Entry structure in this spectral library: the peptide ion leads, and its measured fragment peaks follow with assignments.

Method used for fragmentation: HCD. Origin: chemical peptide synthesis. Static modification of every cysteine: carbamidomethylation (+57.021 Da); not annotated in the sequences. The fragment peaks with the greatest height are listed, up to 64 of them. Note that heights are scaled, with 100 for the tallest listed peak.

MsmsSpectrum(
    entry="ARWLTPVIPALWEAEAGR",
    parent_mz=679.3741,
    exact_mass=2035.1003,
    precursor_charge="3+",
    ions=[
    (110.071,20),
    (120.081,77),
    (129.102,53),
    (130.065,13),
    (130.086,12),
    (133.043,15),
    (136.075,21),
    (141.102,50,"internal PA-CO"),
    (143.118,10),
    (147.112,17),
    (158.092,14,"y1-NH3"),
    (159.092,37,"immonium W"),
    (165.102,9),
    (169.097,75,"internal PA"),
    (169.133,16,"internal PV-CO"),
    (175.119,44,"y1"),
    (183.149,13,"internal IP-CO"),
    (185.165,10),
    (189.126,10),
    (197.128,20,"internal PV"),
    (199.180,12),
    (201.087,9,"internal EA"),
    (201.123,12),
    (211.119,14,"b2-NH3"),
    (211.144,9,"internal IP"),
    (217.133,9),
    (227.176,9),
    (282.180,32,"internal IPA"),
    (286.149,11,"y3-NH3"),
    (300.170,16,"internal WL"),
    (303.176,35,"y3"),
    (316.128,9,"internal WE"),
    (354.202,10,"b6-H2O^2"),
    (363.207,16,"b6^2"),
    (397.199,10,"b3-NH3"),
    (432.220,15,"y4"),
    (442.242,25),
    (503.256,67,"y5"),
    (504.279,12),
    (600.364,9,"a5"),
    (605.305,26),
    (610.346,19,"b5-H2O"),
    (611.339,18),
    (614.288,11,"y6-H2O"),
    (619.317,17),
    (628.355,30,"b5"),
    (632.298,65,"y6"),
    (690.394,11),
    (718.389,51),
    (796.482,82,"a7"),
    (818.378,100,"y7"),
    (824.480,91,"b7"),
    (833.404,23),
    (834.418,13),
    (837.459,18),
    (865.448,19),
    (897.423,9),
    (909.565,79,"a8"),
    (931.465,42,"y8"),
    (937.560,48,"b8"),
    (1002.498,36,"y9"),
    (1099.551,91,"y10"),
    (1105.653,10,"b10"),
    (1190.742,14)
]
)
ID confidence: very strong, 99%

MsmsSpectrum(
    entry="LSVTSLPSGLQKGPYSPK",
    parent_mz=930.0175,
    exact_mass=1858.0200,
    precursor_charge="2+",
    ions=[
    (129.102,4,"y1-H2O"),
    (147.113,3,"y1"),
    (201.123,4,"b2"),
    (244.165,11,"y2"),
    (270.144,4,"internal SVT-H2O"),
    (282.181,7,"b3-H2O"),
    (284.161,3),
    (288.155,4,"internal SVT"),
    (296.196,2),
    (317.219,2),
    (328.186,5),
    (331.197,4,"y3"),
    (339.166,4),
    (357.177,3),
    (383.229,4,"b4-H2O"),
    (401.238,4,"b4"),
    (434.239,3),
    (452.250,14),
    (464.284,3),
    (466.264,4),
    (470.260,14,"b5-H2O"),
    (483.262,3),
    (484.276,3),
    (488.271,4,"b5"),
    (538.321,2),
    (555.352,2),
    (565.334,7),
    (573.355,2),
    (583.341,6,"b6-H2O"),
    (591.313,2,"y5"),
    (611.349,4,"internal PSGLQK"),
    (629.844,18,"y12^2"),
    (632.342,3),
    (648.335,12,"y6"),
    (686.386,5,"y13^2"),
    (729.903,5,"y14^2"),
    (757.388,2),
    (776.425,7,"y7"),
    (780.432,7,"y15^2"),
    (815.933,2),
    (829.962,4,"y16^2"),
    (865.522,13),
    (866.504,3),
    (873.463,5,"y17^2"),
    (876.433,3),
    (897.447,7),
    (904.473,3,"y8"),
    (911.446,3),
    (911.960,3),
    (912.436,3),
    (920.446,5),
    (920.969,8),
    (997.500,3),
    (1015.518,7),
    (1074.588,3,"y10"),
    (1102.620,6),
    (1161.639,5,"y11"),
    (1216.658,4),
    (1240.664,3,"y12-H2O"),
    (1258.679,100,"y12"),
    (1371.752,7,"y13"),
    (1432.735,3),
    (1458.800,7,"y14"),
    (1559.836,5,"y15")
]
)
ID confidence: very strong, 99%

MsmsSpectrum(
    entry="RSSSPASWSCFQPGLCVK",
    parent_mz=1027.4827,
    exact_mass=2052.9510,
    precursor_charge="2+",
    ions=[
    (120.080,13,"immonium F"),
    (129.102,19,"y1-H2O"),
    (130.085,12,"y1-NH3"),
    (133.042,13,"immonium C(cam)"),
    (147.113,18,"y1"),
    (155.081,13,"internal PG"),
    (159.091,6,"immonium W"),
    (175.119,7),
    (232.111,18,"internal CV-CO"),
    (240.169,7),
    (246.179,16,"y2"),
    (260.105,8,"internal CV"),
    (268.165,17,"internal PGL"),
    (274.120,9,"internal SW"),
    (285.189,7),
    (323.170,7),
    (337.184,11),
    (400.200,21,"b4-H2O"),
    (406.212,47,"y3"),
    (418.202,12,"b4"),
    (421.200,6),
    (428.196,31,"internal PGLC"),
    (436.254,9),
    (486.289,10),
    (487.292,16),
    (499.265,10),
    (519.297,11,"y4"),
    (527.263,16,"internal PGLCV"),
    (558.296,6,"a6"),
    (576.309,8,"y5"),
    (586.291,15,"b6"),
    (655.327,7,"b7-H2O"),
    (673.371,100,"y6"),
    (759.819,5,"b14-NH3^2"),
    (783.411,9),
    (784.402,7,"y7-NH3"),
    (831.407,17,"a8"),
    (859.400,15,"b8"),
    (918.427,6),
    (928.421,6,"b9-H2O"),
    (946.436,16,"b9"),
    (964.425,6),
    (995.982,12),
    (1015.445,6),
    (1018.975,13,"prec-NH3^2"),
    (1019.464,11),
    (1078.473,8,"a10"),
    (1106.469,19,"b10"),
    (1107.448,8),
    (1195.564,6,"y10"),
    (1225.540,20,"a11"),
    (1226.519,12),
    (1253.535,28,"b11"),
    (1270.556,13),
    (1336.571,11),
    (1353.604,68,"a12"),
    (1355.568,7),
    (1365.598,7),
    (1381.595,89,"b12"),
    (1535.662,9,"b14"),
    (1620.754,11,"a15"),
    (1621.754,15,"a15 13C"),
    (1648.722,10,"b15"),
    (1649.752,9)
]
)
ID confidence: very strong, 99%

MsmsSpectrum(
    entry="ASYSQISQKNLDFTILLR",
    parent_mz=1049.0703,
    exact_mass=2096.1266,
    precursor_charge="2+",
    ions=[
    (129.102,4),
    (136.076,17,"immonium Y"),
    (175.119,22,"y1"),
    (216.098,10,"internal SQ"),
    (251.103,6,"internal SY"),
    (288.204,10,"y2"),
    (304.128,16,"b3-H2O"),
    (322.138,5,"b3"),
    (329.182,6,"internal SQI"),
    (379.161,8,"internal YSQ"),
    (391.164,8,"b4-H2O"),
    (401.287,19,"y3"),
    (409.172,12,"b4"),
    (426.199,8),
    (501.207,7),
    (502.196,4),
    (514.370,10,"y4"),
    (519.220,23,"b5-H2O"),
    (520.214,5),
    (537.230,26,"b5"),
    (561.267,6),
    (605.297,6),
    (615.277,6),
    (615.420,10,"y5"),
    (622.316,8,"a6"),
    (632.306,13,"b6-H2O"),
    (633.293,7,"b6-NH3"),
    (650.314,24,"b6"),
    (719.339,5,"b7-H2O"),
    (724.423,10,"y12^2"),
    (737.347,6,"b7"),
    (762.487,52,"y6"),
    (780.962,13,"y13^2"),
    (835.983,4,"y14-H2O^2"),
    (836.478,13,"y14-NH3^2"),
    (844.991,10,"y14^2"),
    (847.398,6,"b8-H2O"),
    (865.407,6,"b8"),
    (877.511,22,"y7"),
    (879.996,4,"y15-NH3^2"),
    (888.506,30,"y15^2"),
    (970.038,18,"y16^2"),
    (970.533,23,"y16^2 13C"),
    (990.599,22,"y8"),
    (993.509,7,"b9"),
    (1013.535,10),
    (1014.054,9),
    (1017.984,5),
    (1027.540,6),
    (1031.547,15),
    (1040.065,40,"prec-H2O^2"),
    (1040.560,88,"prec-NH3^2"),
    (1087.604,5,"y9-NH3"),
    (1104.641,79,"y9"),
    (1107.542,5,"b10"),
    (1220.628,7,"b11"),
    (1232.737,48,"y10"),
    (1335.651,18,"b12"),
    (1360.795,26,"y11"),
    (1429.802,5,"y12-H2O"),
    (1430.794,10,"y12-NH3"),
    (1447.826,100,"y12"),
    (1560.916,22,"y13"),
    (1688.972,5,"y14")
]
)
ID confidence: very strong, 99%

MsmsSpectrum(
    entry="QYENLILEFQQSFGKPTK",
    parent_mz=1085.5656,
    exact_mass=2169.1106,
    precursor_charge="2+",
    ions=[
    (101.070,8,"a1"),
    (101.901,9),
    (120.081,24,"immonium F"),
    (129.102,69,"y1-H2O"),
    (129.245,10),
    (136.076,22,"immonium Y"),
    (147.112,29,"y1"),
    (175.118,30),
    (178.224,35),
    (200.143,12),
    (201.123,23),
    (228.135,25,"internal NL"),
    (244.093,34,"internal EN"),
    (247.108,40),
    (264.134,53,"a2"),
    (275.101,32,"b2-NH3"),
    (284.290,20),
    (292.128,30,"b2"),
    (345.213,66,"y3"),
    (357.177,29,"internal ENL"),
    (407.156,24,"internal YEN"),
    (414.783,21),
    (421.174,35,"b3"),
    (471.576,21),
    (490.191,32),
    (517.203,34,"b4-H2O"),
    (518.188,60,"b4-NH3"),
    (520.240,29,"internal YENL"),
    (526.363,21),
    (603.275,32),
    (620.294,36),
    (630.289,49,"b5-H2O"),
    (630.888,22),
    (631.273,100,"b5-NH3"),
    (636.963,20),
    (648.307,31,"b5"),
    (699.331,31),
    (745.362,24),
    (761.386,32,"b6"),
    (764.431,36,"y7"),
    (823.405,30),
    (833.604,22),
    (875.463,31,"y15^2"),
    (892.479,25,"y8"),
    (898.956,27),
    (920.465,28),
    (1000.472,21),
    (1003.511,26,"b8"),
    (1021.513,39),
    (1023.498,25),
    (1054.045,27),
    (1063.530,23),
    (1067.543,39),
    (1068.516,25),
    (1077.047,31,"prec-NH3^2"),
    (1077.524,33),
    (1082.415,23),
    (1167.616,55,"y10"),
    (1269.170,28),
    (1296.661,80,"y11"),
    (1409.736,87,"y12"),
    (1522.847,40,"y13"),
    (1784.458,23),
    (1981.659,22)
]
)
ID confidence: very strong, 99%